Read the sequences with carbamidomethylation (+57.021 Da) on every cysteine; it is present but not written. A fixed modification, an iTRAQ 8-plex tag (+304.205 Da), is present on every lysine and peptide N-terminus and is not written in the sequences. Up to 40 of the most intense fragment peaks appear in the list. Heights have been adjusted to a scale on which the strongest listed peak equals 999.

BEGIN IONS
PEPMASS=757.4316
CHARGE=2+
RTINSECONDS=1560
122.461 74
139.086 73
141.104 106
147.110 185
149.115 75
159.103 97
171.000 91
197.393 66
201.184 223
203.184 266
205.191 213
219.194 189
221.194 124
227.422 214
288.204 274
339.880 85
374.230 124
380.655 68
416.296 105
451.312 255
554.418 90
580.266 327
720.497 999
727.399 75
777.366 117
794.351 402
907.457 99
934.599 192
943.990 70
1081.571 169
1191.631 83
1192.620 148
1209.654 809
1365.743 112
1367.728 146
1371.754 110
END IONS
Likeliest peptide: CDVDIRK
Estimated confidence: 70%
Other candidates: something unlisted, probability 30%
Annotated peaks:
- y3, 720.497
- b4, 794.351
- b2, 580.266
- y1, 451.312
- y5, 934.599
- b5, 907.457

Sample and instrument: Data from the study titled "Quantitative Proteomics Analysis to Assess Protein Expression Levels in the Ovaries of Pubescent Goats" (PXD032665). The sample material stems from Capra hircus. Conditions of this sample: strain: Anhui white goat; material: ovary; itraq mix: prepubertal and pubertal ovaries. Proteolysis was carried out with trypsin. The instrument in this experiment was Q Exactive HF.